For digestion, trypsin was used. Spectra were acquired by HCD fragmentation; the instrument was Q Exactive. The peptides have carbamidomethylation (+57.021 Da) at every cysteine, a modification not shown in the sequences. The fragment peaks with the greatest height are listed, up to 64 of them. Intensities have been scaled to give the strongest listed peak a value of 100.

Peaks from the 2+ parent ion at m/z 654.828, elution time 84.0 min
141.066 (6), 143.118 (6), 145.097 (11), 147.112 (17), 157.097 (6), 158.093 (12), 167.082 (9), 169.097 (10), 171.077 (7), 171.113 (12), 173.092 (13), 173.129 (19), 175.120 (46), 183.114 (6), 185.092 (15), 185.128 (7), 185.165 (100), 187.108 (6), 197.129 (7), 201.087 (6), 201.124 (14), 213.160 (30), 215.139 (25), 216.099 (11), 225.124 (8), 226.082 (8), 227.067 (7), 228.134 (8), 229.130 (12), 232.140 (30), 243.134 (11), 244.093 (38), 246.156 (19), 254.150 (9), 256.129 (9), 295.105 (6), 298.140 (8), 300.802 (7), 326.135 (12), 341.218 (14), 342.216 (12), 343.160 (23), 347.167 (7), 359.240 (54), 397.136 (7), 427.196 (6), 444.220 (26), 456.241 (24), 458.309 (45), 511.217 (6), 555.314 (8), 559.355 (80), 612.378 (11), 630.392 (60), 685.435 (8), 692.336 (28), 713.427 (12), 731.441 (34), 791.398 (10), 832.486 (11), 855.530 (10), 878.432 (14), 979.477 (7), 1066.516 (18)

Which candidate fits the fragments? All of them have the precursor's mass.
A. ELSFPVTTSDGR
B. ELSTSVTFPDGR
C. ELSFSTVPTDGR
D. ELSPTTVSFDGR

It's B: ELSTSVTFPDGR.

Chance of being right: 0.99
Assignments: 158.093 -> y1-17 | 175.120 -> y1 | 215.139 -> a2 | 225.124 -> b2-18 | 232.140 -> y2 | 243.134 -> b2 | 347.167 -> y3 | 427.196 -> y4-17 | 444.220 -> y4 | 692.336 -> y6 | 791.398 -> y7 | 878.432 -> y8 | 979.477 -> y9 | 1066.516 -> y10